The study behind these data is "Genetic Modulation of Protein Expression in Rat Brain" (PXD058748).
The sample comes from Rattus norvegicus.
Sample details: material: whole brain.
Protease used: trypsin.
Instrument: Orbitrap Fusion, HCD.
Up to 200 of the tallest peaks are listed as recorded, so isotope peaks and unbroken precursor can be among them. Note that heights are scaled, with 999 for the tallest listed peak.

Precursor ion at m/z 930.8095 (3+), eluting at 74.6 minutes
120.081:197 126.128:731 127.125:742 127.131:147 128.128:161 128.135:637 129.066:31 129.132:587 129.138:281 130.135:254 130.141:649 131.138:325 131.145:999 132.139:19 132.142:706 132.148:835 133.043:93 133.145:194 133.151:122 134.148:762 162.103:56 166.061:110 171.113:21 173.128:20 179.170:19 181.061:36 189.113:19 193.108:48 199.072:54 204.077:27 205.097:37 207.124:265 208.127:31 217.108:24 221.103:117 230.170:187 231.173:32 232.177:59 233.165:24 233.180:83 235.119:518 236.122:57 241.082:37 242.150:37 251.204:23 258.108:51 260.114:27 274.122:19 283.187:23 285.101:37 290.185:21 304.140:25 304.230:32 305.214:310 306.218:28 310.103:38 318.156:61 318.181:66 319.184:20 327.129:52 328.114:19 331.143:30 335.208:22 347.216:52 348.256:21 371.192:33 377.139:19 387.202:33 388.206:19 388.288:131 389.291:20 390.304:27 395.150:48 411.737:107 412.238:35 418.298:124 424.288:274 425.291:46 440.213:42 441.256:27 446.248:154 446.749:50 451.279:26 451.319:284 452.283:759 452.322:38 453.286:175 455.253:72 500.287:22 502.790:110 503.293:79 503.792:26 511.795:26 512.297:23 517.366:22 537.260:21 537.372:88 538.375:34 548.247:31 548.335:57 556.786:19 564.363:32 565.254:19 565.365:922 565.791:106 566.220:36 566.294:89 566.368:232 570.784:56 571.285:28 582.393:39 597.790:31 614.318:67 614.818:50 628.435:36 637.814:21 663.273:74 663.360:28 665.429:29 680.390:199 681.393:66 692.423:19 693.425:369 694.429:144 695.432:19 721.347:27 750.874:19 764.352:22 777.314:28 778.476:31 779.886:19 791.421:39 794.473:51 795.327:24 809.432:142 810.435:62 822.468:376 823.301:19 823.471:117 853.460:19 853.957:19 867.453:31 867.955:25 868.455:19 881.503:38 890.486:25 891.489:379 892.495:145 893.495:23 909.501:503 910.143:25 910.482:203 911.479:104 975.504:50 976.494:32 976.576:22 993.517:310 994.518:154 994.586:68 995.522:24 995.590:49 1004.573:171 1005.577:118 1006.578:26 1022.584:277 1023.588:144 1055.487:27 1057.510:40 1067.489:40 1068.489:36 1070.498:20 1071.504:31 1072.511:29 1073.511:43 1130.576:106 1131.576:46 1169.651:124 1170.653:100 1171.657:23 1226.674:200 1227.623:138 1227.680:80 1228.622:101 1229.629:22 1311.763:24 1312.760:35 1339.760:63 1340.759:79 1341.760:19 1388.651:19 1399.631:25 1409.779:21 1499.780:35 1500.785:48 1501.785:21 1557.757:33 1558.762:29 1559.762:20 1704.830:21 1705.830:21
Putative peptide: (tmtpro)-FIQESIFGLC(cam)PHM(ox)TEDNK(tmtpro)
Certainty: secure, 99%
Modified residues: a TMTpro tag on the N-terminus, carbamidomethylation on C10, oxidation on M13 and a TMTpro tag on K18
Precursor error: +1.9 ppm
Matched intensity: 82%
Protein: Protein disulfide-isomerase A3 (Pdia3, P11598)
Position in protein: 235-252
Protein's organism: Rattus norvegicus
Precursor neutral mass: 2789.407 Da
Peak labels:
ion	m/z
immonium F	120.081
tag reporter	126.128
tag reporter	127.125
tag reporter	127.131
tag reporter	128.128
tag reporter	128.135
tag reporter	129.132
tag reporter	129.138
tag reporter	130.135
tag reporter	130.141
tag reporter	131.138
tag reporter	131.145
tag reporter	132.139
tag reporter	132.142
tag reporter	132.148
immonium C(cam)	133.043
tag reporter	133.145
tag reporter	133.151
tag reporter	134.148
int. GL	171.113
int. FG	205.097
int. PH-CO	207.124
int. PH-CO M+1	208.127
int. PH	235.119
int. PH M+1	236.122
int. IQ	242.150
int. QE	258.108
int. LC(cam)	274.122
y2++	283.187
int. HM(ox)	285.101
cleaved tag	305.214
cleaved tag M+1	306.218
int. IFG	318.181
int. IFG M+1	319.184
int. GLC(cam)	331.143
int. IQE	371.192
int. C(cam)PH	395.150
a1	424.288
a1 M+1	425.291
y1	451.319
b1	452.283
y1 M+1	452.322
b1 M+1	453.286
a2	537.372
a2 M+1	538.375
y2-NH3	548.335
b2	565.365
y7-CH4SO++	565.791
y7-CH4SO++ M+1	566.294
y7++	597.790
y3-NH3	663.360
a3	665.429
y3	680.390
y3 M+1	681.393
b3	693.425
b3 M+1	694.429
b3 M+2	695.432
y4-H2O	791.421
a4	794.473
y4	809.432
y4 M+1	810.435
b4	822.468
b4 M+1	823.471
b12++	867.453
b12++ M+1	867.955
b12++ M+2	868.455
a5	881.503
b5-H2O	891.489
b5-H2O M+1	892.495
b5-H2O M+2	893.495
b5	909.501
y5	910.482
y5 M+1	911.479
y6-CH4SO	993.517
y6-CH4SO M+1	994.518
a6	994.586
y6-CH4SO M+2	995.522
a6 M+1	995.590
b6-H2O	1004.573
b6-H2O M+1	1005.577
b6-H2O M+2	1006.578
b6	1022.584
b6 M+1	1023.588
y6	1057.510
y7-CH4SO	1130.576
y7-CH4SO M+1	1131.576
b7	1169.651
b7 M+1	1170.653
b7 M+2	1171.657
b8	1226.674
y8-CH4SO	1227.623
b8 M+1	1227.680
y8-CH4SO M+1	1228.622
y8-CH4SO M+2	1229.629
a9	1311.763
a9 M+1	1312.760
b9	1339.760
b9 M+1	1340.759
b9 M+2	1341.760
b10	1499.780
b10 M+1	1500.785
b10 M+2	1501.785
y11-CH4SO	1557.757
y11-CH4SO M+1	1558.762
y11-CH4SO M+2	1559.762
y12-CH4SO	1704.830
y12-CH4SO M+1	1705.830